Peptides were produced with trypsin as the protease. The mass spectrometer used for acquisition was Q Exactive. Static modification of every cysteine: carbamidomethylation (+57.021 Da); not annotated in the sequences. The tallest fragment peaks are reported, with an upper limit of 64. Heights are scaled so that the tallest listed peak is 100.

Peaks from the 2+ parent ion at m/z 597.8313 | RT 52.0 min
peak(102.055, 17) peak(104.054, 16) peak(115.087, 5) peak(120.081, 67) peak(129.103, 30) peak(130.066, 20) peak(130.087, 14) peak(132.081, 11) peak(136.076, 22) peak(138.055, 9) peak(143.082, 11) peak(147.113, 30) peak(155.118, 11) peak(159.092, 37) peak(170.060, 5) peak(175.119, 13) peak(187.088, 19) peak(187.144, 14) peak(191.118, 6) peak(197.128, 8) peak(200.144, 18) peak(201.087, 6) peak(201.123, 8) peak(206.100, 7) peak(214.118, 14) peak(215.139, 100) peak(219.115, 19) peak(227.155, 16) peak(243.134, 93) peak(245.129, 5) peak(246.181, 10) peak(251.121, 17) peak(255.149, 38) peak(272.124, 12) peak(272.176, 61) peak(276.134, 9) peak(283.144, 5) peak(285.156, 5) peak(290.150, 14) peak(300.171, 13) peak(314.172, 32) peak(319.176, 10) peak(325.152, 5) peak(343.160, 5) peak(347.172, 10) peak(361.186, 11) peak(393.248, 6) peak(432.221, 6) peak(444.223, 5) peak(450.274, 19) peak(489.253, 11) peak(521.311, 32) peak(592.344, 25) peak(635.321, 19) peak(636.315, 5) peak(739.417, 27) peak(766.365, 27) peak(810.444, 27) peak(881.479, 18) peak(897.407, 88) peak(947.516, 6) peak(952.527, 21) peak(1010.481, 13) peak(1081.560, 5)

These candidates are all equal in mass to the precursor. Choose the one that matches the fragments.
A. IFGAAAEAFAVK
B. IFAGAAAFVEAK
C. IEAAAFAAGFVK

C: IEAAAFAAGFVK. Matched b and y fragment ions: 3 for A, 2 for B and 13 for C.

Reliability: secure, 99%
Peak assignments:
215.139 → a2
243.134 → b2
120.081 → imm. F
314.172 → b3
521.311 → y5
129.103 → y1-18
147.113 → y1
810.444 → y8
739.417 → y7
592.344 → y6
952.527 → y10
450.274 → y4
219.115 → internal AF
881.479 → y9
102.055 → imm. E
214.118 → internal AAA
290.150 → internal AAF
130.087 → y1-17
272.124 → internal EAA
361.186 → internal AAAF
143.082 → internal AA
246.181 → y2
347.172 → internal FAAG
276.134 → internal AGF
191.118 → internal AF-28
201.087 → internal EA
393.248 → y3
343.160 → internal EAAA
1081.560 → y11
115.087 → internal AA-28